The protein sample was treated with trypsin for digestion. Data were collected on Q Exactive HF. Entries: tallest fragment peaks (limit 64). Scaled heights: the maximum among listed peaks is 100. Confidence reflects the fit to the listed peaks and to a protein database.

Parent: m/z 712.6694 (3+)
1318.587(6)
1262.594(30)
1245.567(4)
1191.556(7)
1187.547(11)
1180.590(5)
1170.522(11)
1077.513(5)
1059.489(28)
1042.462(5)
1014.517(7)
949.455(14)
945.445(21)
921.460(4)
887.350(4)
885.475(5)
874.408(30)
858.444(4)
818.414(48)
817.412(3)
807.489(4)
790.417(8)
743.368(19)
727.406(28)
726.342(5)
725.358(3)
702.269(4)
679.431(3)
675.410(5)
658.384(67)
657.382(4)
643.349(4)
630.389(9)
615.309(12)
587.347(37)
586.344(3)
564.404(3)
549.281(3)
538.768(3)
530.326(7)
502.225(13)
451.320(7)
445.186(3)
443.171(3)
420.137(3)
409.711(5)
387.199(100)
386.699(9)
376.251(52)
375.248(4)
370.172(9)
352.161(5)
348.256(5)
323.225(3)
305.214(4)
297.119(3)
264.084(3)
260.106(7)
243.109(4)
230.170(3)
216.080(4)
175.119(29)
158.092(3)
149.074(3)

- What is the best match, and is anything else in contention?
  - [TMTpro]-APGGAC[Carbamidomethyl]MQNAMQLDPDR, 99%

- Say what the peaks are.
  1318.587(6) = y11+
1262.594(30) = b10+
1245.567(4) = b10-NH3+
1191.556(7) = b9+
1187.547(11) = y10+
1180.590(5) = ?
1170.522(11) = y10-NH3+
1077.513(5) = b8+
1059.489(28) = y9+
1042.462(5) = y9-NH3+
1014.517(7) = ?
949.455(14) = b7+
945.445(21) = y8+
921.460(4) = a7+
887.350(4) = ?
885.475(5) = ?
874.408(30) = y7+
858.444(4) = ?
818.414(48) = b6+
817.412(3) = ?
807.489(4) = ?
790.417(8) = a6+
743.368(19) = y6+
727.406(28) = ?
726.342(5) = y6-NH3+
725.358(3) = y6-H2O+
702.269(4) = ?
679.431(3) = ?
675.410(5) = ?
658.384(67) = b5+
657.382(4) = ?
643.349(4) = ?
630.389(9) = a5+
615.309(12) = y5+
587.347(37) = b4+
586.344(3) = ?
564.404(3) = ?
549.281(3) = ?
538.768(3) = ?
530.326(7) = b3+
502.225(13) = y4+
451.320(7) = ?
445.186(3) = MQNA internal
443.171(3) = PGGAC[Carbamidomethyl] internal
420.137(3) = C[Carbamidomethyl]MQ internal
409.711(5) = ?
387.199(100) = y3+
386.699(9) = ?
376.251(52) = b1+
375.248(4) = ?
370.172(9) = y3-NH3+
352.161(5) = ?
348.256(5) = a1+
323.225(3) = ?
305.214(4) = tag ion
297.119(3) = ?
264.084(3) = ?
260.106(7) = MQ internal
243.109(4) = QN internal
230.170(3) = ?
216.080(4) = ?
175.119(29) = y1+
158.092(3) = y1-NH3+
149.074(3) = ?

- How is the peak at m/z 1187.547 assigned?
  The ion observed at m/z 1187.547 is y10+. It represents the last 10 residues (QNAMQLDPDR), charge 1+.

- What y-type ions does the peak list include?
  y1, y3, y4, y5, y6, y7, y8, y9, y10 and y11.

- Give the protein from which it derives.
  ADP-ribosylhydrolase ARH1 (Adprh, Q02589), residues 103 to 119.

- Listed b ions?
  b1, b3, b4, b5, b6, b7, b8, b9 and b10.